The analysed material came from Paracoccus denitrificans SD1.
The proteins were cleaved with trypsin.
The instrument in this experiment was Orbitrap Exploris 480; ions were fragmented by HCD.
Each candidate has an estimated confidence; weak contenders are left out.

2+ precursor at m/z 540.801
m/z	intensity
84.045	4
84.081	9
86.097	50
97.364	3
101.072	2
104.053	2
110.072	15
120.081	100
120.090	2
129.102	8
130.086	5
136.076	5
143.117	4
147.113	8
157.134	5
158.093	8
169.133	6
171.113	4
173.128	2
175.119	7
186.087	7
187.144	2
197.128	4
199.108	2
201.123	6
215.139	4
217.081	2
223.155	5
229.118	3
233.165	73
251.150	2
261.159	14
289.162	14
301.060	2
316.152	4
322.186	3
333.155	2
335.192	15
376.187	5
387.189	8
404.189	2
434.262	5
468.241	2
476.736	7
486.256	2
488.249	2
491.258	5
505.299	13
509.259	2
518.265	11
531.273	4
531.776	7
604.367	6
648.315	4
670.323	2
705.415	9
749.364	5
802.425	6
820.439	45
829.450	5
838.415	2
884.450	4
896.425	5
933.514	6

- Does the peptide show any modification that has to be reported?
  No, none to report.

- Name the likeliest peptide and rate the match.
  #1 FLDTVAVSTK 99%

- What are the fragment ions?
  84.081 (imm K-NH3) | 86.097 (imm L/I) | 120.081 (imm F) | 129.102 (y1-H2O) | 130.086 (y1-NH3) | 143.117 (internal VA-CO) | 147.113 (y1) | 171.113 (internal VA) | 173.128 (internal TV-CO) | 201.123 (internal TV) | 217.081 (internal DT) | 229.118 (internal LD) | 233.165 (a2) | 261.159 (b2) | 316.152 (internal DTV) | 335.192 (y3) | 376.187 (b3) | 387.189 (internal DTVA) | 434.262 (y4) | 505.299 (y5) | 604.367 (y6) | 705.415 (y7) | 802.425 (y8-H2O) | 820.439 (y8)

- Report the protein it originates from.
  Putative transcriptional regulator, XRE family (Pden_1093, A1B107), residues 105 to 114.

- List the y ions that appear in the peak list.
  y1, y3, y4, y5, y6, y7 and y8.

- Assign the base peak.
  The ion at m/z 120.081 is imm F, corresponding to the immonium ion of phenylalanine.